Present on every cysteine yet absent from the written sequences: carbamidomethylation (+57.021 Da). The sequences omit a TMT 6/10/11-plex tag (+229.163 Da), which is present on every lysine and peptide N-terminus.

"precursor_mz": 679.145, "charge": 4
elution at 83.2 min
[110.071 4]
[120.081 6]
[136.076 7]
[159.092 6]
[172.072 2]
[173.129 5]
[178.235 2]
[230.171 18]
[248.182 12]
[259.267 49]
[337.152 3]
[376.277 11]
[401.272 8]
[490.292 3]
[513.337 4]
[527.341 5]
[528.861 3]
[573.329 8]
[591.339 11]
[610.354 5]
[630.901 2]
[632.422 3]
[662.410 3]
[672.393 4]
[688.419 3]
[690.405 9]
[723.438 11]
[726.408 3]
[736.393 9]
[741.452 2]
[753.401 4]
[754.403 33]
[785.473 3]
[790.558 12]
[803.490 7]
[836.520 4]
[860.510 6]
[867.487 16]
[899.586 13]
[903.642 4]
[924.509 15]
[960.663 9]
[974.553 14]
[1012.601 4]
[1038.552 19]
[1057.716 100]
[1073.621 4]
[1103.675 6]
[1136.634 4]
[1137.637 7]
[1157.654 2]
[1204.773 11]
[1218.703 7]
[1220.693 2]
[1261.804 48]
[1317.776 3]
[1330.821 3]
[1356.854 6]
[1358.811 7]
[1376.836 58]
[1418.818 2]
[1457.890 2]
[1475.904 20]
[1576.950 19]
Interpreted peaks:
F immonium	120.081
Y immonium	136.076
internal GN	172.072
cleaved tag	230.171
y1	376.277
b2	490.292
b3-CH4SO	527.341
b3-H2O	573.329
b3	591.339
b4-CH4SO	690.405
a4	726.408
b4-H2O	736.393
b4	754.403
y3	790.558
b5-CH4SO	803.490
b6-CH4SO	860.510
b5	867.487
y4	903.642
b6	924.509
y5	960.663
b7-CH4SO	974.553
b7	1038.552
y6	1057.716
b8-CH4SO	1073.621
y8	1261.804
y9	1376.836
y10	1475.904
y11	1576.950
Best match: M(+15.99)LTYIGNVTVN(+0.98)GFPGIGKK - 95%
Intensity explained: 68%
Bond coverage: 15 of 18
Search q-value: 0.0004
Measured neutral mass: 2712.551 Da

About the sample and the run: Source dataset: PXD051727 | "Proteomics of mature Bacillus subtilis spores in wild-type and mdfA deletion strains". Species sampled: Bacillus subtilis PY79. Conditions of this sample: strain: PY79; material: mature spores; extract: high pH reversed-phase peptide fraction; fraction: 7. Digestion was done with trypsin. The data come from Orbitrap Fusion.